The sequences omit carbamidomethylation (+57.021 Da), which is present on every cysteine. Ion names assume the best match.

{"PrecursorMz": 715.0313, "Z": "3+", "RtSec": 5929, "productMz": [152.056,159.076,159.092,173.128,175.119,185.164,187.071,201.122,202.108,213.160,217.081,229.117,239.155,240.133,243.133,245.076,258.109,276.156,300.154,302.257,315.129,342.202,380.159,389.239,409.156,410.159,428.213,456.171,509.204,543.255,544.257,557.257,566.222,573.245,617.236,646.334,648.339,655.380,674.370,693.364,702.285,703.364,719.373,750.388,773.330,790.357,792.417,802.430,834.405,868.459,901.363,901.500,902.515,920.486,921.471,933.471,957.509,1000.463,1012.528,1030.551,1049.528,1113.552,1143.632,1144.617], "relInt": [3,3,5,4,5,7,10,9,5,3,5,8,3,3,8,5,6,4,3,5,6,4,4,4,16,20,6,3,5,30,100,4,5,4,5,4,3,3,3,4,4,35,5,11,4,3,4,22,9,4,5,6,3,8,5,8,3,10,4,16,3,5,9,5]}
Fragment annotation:
ion	m/z
y(2)+ +EK	276.16
y(3)+ +L	389.24
y(5)+ +EQ	646.33
y(6)+ +G	703.36
y(7)+ +V	802.43
y(8)+ +V	901.50
y(9)+ +E	1030.55
y(10)+ +I	1143.63
b(2)+ +AD	187.07
b(3)+ +A	258.11
b(6)+ +SEV	573.25
b(7)+ +E	702.29
b(8)+ +A	773.33
b(10)+ +QV	1000.46
b(11)+ +I	1113.55
y(9)-H2O+	1012.53
b(5)-H2O+	456.17
a(2)+	159.08
internal-VEA	300.15
internal-GEQ	315.13
internal-VIE	342.20
internal-VEAQ	428.21
Match: ADASEVEAQVIEVVGEQLEK
Conf.: secure
Modified residues: none
Elemental formula: C91H151N23O36
Precursor mass error: +1.3 ppm
Explained intensity: 32%
Cleavages seen: 13 of 19
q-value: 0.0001
Measured neutral mass: 2142.072 Da
Order not fixed by the main ion series: A1-D2, S4-V6, Q9-V10, E16-Q17, E19-K20

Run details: Sample from Ectocarpus siliculosus. The sample: strain: Ec32; material: histones from isolated nuclei; extract: acid-extracted histones, SDS-PAGE gel band, protease digest. Digestion: trypsin. Which instrument and fragmentation? Q Exactive HF-X and HCD.